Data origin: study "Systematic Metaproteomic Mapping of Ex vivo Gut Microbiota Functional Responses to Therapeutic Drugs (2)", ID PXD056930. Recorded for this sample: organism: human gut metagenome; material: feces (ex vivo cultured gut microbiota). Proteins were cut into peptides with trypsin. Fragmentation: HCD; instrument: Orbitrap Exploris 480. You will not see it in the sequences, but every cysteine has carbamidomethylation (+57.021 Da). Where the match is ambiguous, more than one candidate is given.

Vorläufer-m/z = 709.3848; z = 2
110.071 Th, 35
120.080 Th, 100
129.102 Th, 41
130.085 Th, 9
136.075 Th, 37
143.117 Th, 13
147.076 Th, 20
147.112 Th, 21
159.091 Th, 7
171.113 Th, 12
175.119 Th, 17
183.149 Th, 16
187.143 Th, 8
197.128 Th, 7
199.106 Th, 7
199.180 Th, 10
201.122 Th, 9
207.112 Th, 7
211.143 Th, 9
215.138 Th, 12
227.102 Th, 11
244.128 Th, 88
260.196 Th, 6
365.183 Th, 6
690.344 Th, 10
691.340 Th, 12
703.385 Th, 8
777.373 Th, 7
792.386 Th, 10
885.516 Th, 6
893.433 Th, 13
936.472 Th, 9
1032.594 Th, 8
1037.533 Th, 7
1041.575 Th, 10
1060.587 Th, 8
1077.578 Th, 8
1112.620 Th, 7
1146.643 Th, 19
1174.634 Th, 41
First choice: ASFAGLRPLFNPQ (99%)
Share of listed intensity explained: 54%; Bond coverage: 6 of 12; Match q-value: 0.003; Termini: one end was not made by the enzyme; Residues the ladder does not order: A1-F3, G5-R7, P8-F10
Annotation:
* 120.080 = imm. F
* 143.117 = internal GL-CO
* 147.076 = y1
* 171.113 = internal GL
* 183.149 = internal PL-CO
* 211.143 = internal PL
* 227.102 = y2-NH3
* 244.128 = y2
* 703.385 = b7
* 1032.594 = a10
* 1041.575 = y9
* 1060.587 = b10
* 1112.620 = y10
* 1146.643 = a11
* 1174.634 = b11